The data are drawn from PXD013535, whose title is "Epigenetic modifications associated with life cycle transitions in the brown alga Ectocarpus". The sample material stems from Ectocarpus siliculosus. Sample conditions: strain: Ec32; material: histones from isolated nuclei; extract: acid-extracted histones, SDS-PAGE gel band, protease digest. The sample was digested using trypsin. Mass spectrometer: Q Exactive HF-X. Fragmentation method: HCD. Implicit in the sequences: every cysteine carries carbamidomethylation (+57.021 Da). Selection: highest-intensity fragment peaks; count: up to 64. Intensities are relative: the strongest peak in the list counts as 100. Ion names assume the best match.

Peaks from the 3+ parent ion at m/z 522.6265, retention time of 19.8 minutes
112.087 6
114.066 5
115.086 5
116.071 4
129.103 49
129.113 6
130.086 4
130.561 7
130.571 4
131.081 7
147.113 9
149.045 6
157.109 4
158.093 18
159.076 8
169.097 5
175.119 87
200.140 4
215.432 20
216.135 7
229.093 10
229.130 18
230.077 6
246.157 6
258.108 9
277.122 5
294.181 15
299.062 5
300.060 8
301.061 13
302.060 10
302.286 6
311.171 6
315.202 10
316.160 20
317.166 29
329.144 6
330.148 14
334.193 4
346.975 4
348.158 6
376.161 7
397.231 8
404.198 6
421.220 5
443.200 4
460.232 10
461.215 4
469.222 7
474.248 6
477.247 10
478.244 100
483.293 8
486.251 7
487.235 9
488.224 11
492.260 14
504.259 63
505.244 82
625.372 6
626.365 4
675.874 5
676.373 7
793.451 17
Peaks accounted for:
- y1+ +K, 147.113
- y3+ +PA, 315.202
- y5+ +PA, 483.293
- y7+ +AA, 625.372
- y9+ +PA, 793.451
- y9++, 397.231
- y15++, 675.874
- b2+ +SK, 216.135
- y1-H2O+, 129.103
- y1-NH3+, 130.086
- y2-H2O+, 200.140
- y15++ isotope, 676.373
Peptide call: SKADTAAKPAAAPAPAK
P(correct): 0.90
Modifications: none | Explained intensity: 15% | Protein match: ZNF598/HEL2 PAH domain-containing protein (Esi_0638_0005, D7G5E7) | Position in protein: 892-908 | Protein's organism: Ectocarpus siliculosus | Residues whose order the peaks leave open: S1-K2, A3-K8, P9-A10, P13-A14, P15-A16